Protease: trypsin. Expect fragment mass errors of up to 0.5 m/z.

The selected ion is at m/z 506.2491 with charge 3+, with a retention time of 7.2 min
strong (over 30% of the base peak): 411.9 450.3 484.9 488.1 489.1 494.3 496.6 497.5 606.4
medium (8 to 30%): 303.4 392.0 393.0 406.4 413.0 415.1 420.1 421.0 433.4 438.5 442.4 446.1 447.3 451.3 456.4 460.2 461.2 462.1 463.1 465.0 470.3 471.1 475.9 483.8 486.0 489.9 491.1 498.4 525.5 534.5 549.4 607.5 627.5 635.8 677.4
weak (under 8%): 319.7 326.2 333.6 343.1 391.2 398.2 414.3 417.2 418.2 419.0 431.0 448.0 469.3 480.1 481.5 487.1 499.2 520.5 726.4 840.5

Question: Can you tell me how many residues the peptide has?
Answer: 14 residues long.

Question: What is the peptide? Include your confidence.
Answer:
- C(cam)SLHPASSAGVFQR (prob. 0.99)

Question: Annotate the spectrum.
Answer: 303.4 is y2, 343.1 is b3-H2O, 411.9 is b8-H2O++, 450.3 is y3, 451.3 is y3 isotope, 456.4 is b9++, 462.1 is y9++, 475.9 is b10-H2O++, 484.9 is b10++, 525.5 is b11-H2O++, 534.5 is b11++, 549.4 is y4, 606.4 is y5, 607.5 is y5 isotope, 677.4 is y6, 840.5 is b8

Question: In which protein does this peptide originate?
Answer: PH domain leucine-rich repeat-containing protein phosphatase 2 (Phlpp2, Q8BXA7), residues 1115 to 1128.

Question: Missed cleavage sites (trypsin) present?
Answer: No site was missed.

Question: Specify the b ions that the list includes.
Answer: b8, b9, b10 and b11.

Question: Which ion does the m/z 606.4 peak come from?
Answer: m/z 606.4 = y5; the last 5 residues (GVFQR), charge 1+.